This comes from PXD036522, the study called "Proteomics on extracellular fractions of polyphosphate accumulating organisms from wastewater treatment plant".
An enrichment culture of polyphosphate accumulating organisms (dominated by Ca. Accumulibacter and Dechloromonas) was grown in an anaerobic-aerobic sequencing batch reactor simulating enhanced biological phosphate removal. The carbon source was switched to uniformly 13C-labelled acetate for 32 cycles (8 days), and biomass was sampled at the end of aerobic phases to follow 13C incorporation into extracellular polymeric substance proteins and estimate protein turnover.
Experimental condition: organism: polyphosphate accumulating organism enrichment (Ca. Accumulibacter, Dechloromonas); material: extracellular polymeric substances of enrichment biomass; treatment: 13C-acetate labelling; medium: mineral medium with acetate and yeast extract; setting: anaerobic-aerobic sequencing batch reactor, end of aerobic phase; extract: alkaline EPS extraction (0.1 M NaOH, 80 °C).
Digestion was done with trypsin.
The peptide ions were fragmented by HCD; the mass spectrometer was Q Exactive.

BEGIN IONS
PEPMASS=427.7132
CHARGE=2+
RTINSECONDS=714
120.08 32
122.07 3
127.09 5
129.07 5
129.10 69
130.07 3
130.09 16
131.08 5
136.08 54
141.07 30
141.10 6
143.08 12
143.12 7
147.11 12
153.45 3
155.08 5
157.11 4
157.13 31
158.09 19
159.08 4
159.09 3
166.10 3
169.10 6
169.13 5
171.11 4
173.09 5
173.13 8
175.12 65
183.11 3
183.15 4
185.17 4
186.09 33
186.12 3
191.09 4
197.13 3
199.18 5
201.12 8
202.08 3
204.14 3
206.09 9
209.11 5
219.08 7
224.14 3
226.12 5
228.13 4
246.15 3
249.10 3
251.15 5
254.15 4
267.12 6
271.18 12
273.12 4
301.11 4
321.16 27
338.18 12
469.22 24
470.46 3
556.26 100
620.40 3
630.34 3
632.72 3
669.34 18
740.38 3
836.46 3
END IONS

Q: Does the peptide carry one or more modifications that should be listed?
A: Modifications to report: none.

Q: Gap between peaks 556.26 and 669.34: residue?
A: That is a gap of 113.08, so it matches leucine or isoleucine (L/I) (residue mass 113.08).

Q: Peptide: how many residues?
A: A total of 8 residues.

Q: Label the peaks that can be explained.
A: 175.12 is y1 | 338.18 is y2 | 469.22 is y3 | 556.26 is y4 | 669.34 is y5 | 186.09 is b3 | 157.11 is y1-H2O | 321.16 is y2-NH3 | 158.09 is a3 | 129.07 is int GA | 173.13 is int IS-CO | 183.11 is int IS-H2O | 191.09 is int SM-CO | 201.12 is int IS | 219.08 is int SM | 136.08 is Y immonium

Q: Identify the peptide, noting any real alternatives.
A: GGAISMYR
ID confidence: 99%

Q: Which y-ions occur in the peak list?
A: y1, y2, y3, y4 and y5.

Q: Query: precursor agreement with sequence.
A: Compared with the calculated m/z (427.7131), the error amounts to +0.3 ppm.

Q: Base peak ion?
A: You are looking at y4 at m/z 556.26, which corresponds to the last 4 residues (SMYR), charge 1+.

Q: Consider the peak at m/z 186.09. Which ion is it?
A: The signal at m/z 186.09 is annotated b3: the first 3 residues (GGA), charge 1+.